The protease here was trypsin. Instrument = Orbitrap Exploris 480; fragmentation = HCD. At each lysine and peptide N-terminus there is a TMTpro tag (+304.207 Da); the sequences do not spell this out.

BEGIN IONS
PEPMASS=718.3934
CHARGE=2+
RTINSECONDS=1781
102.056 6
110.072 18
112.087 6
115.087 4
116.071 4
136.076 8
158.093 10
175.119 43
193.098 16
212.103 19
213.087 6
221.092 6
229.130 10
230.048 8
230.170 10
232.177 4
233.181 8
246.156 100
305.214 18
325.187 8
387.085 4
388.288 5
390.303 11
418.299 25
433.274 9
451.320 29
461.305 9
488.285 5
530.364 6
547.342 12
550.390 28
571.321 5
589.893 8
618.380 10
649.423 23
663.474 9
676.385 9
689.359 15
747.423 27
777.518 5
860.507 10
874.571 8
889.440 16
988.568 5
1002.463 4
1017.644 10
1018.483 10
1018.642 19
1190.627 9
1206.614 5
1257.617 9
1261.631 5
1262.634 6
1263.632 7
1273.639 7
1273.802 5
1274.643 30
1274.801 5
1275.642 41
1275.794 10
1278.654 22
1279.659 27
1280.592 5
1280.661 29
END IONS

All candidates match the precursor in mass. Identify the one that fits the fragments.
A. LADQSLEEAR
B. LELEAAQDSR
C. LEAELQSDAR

Answer: C, LEAELQSDAR.

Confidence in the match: 0.99
Explained peaks: 175.119: y1; 246.156: y2; 689.359: y6; 889.440: y8; 1018.483: y9; 418.299: b1; 547.342: b2; 618.380: b3; 747.423: b4; 860.507: b5; 988.568: b6; 1190.627: b8; 158.093: y1-NH3; 229.130: y2-NH3; 390.303: a1; 102.056: immonium E; 112.087: immonium R-NH3; 305.214: intact tag